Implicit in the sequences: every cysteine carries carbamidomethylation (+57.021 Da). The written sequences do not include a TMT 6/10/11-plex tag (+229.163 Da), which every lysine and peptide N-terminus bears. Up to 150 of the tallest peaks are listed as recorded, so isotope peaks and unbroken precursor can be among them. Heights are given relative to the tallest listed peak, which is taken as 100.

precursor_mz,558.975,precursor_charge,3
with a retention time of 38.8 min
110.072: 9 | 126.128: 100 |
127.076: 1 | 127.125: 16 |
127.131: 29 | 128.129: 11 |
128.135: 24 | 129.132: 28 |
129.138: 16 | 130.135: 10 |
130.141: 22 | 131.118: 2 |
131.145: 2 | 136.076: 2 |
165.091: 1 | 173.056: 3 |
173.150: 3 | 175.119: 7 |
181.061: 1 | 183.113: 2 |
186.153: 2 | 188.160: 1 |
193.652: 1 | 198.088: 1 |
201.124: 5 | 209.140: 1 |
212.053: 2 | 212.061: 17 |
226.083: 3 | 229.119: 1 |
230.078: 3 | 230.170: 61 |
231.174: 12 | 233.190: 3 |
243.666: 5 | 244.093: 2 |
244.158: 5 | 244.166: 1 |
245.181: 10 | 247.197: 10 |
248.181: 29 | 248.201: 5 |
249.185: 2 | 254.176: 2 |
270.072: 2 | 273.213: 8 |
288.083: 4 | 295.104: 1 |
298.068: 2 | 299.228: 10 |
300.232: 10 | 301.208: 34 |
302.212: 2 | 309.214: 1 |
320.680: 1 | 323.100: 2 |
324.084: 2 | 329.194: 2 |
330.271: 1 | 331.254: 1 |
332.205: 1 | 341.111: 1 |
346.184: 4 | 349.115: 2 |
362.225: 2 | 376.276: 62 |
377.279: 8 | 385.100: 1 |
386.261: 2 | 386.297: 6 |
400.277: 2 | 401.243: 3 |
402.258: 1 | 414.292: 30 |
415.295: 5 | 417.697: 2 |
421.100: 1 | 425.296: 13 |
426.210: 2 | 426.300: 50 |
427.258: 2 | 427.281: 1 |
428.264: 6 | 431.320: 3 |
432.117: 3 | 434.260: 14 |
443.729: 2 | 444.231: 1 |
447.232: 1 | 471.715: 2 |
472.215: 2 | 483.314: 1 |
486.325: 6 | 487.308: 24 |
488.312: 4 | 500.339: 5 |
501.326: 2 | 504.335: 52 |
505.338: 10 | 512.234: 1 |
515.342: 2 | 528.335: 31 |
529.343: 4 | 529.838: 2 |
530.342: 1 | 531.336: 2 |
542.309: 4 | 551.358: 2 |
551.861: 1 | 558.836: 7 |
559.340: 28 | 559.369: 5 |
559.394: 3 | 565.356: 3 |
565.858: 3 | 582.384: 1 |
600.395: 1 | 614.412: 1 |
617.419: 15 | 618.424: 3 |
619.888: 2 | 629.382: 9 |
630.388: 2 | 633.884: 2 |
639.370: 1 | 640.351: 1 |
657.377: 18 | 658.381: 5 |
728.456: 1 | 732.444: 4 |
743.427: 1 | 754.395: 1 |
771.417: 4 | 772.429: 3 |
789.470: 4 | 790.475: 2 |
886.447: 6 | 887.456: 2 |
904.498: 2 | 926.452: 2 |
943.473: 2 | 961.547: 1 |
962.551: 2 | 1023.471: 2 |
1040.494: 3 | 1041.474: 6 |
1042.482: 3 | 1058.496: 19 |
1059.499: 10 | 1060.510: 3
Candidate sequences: {"ALNENDGDLQK": "confident, 99%"}
Modifications: only the fixed ones
Explained intensity: 68%
Bond coverage: 10 of 10
Protein: Elongation factor Ts (tsf, Q31K58)
Protein's organism: Synechococcus elongatus
Order not shown by the fragments: none
Matched peaks: 126.128 = reporter ion | 127.125 = reporter ion | 127.131 = reporter ion | 128.129 = reporter ion | 128.135 = reporter ion | 129.132 = reporter ion | 129.138 = reporter ion | 130.135 = reporter ion | 130.141 = reporter ion | 131.145 = reporter ion | 173.056 = int(DG) | 201.124 = int(DL-CO) | 226.083 = int(NE-H2O) | 229.119 = int(DL) | 230.078 = int(ND) | 230.170 = tag ion | 231.174 = tag ion 13C | 244.093 = int(NE) | 244.158 = y2-NH3++ | 273.213 = a1+ | 288.083 = int(DGD) | 301.208 = b1+ | 302.212 = b1+ 13C | 309.214 = y3++ | 376.276 = y1+ | 377.279 = y1+ 13C | 386.297 = a2+ | 414.292 = b2+ | 415.295 = b2+ 13C | 486.325 = y2-H2O+ | 487.308 = y2-NH3+ | 488.312 = y2-NH3+ 13C | 500.339 = a3+ | 504.335 = y2+ | 505.338 = y2+ 13C | 528.335 = b3+ | 529.343 = b3+ 13C | 530.342 = b3+ 13C2 | 600.395 = y3-NH3+ | 617.419 = y3+ | 618.424 = y3+ 13C | 629.382 = a4+ | 630.388 = a4+ 13C | 639.370 = b4-H2O+ | 640.351 = b4-NH3+ | 657.377 = b4+ | 658.381 = b4+ 13C | 732.444 = y4+ | 743.427 = a5+ | 754.395 = b5-NH3+ | 771.417 = b5+ | 789.470 = y5+ | 790.475 = y5+ 13C | 886.447 = b6+ | 887.456 = b6+ 13C | 904.498 = y6+ | 943.473 = b7+ | 1040.494 = b8-H2O+ | 1041.474 = b8-NH3+ | 1042.482 = b8-NH3+ 13C | 1058.496 = b8+ | 1059.499 = b8+ 13C | 1060.510 = b8+ 13C2

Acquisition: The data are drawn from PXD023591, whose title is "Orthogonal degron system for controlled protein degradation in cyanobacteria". Taxonomy: Synechococcus elongatus PCC 7942 = FACHB-805. Conditions of this sample: strain: PCC 7942; method: TMT labelling, nanoLC-MS/MS Q Exactive HF-X, HCD DDA; mixed conditions: uninduced, 2 h induced, 4 h induced degron system (3 replicates each). Protease for the digest: trypsin.